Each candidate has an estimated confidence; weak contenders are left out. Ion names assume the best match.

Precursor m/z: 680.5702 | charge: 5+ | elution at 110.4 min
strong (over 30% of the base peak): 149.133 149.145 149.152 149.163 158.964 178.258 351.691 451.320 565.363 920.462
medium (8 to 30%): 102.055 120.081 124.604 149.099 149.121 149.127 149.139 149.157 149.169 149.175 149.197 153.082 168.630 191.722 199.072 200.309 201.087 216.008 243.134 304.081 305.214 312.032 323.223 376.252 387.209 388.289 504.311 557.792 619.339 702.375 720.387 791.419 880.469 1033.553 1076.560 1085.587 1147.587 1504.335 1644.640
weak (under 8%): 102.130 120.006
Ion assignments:
102.06: E immonium
120.08: F immonium
305.21: whole tag
376.25: b(1)
451.32: y(1)
504.31: b(2)
565.36: y(2)
619.34: b(3)
702.38: b(4)-18
720.39: b(4)
791.42: b(5)
880.47: y(5)
920.46: b(6)
1033.55: b(7)
ID: [TMTpro]-AQDTAELFFEDVRLPANALLGEENK[TMTpro]
Confidence: 0.90
Lower-ranked matches: none in contention
Precursor error: +3.9 ppm; Intensity explained: 29%; Cleavages seen: 10 of 24; Protein: Long-chain specific acyl-CoA dehydrogenase, mitochondrial (Acadl, P51174); Protein positions: 255-279; Measured neutral mass: 3397.815 Da; Residues the ladder does not order: F8-L20, G21-E23

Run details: Sample from Mus musculus. Enzyme used for proteolysis: trypsin. Precursors were fragmented using HCD; instrument: Orbitrap Fusion Lumos.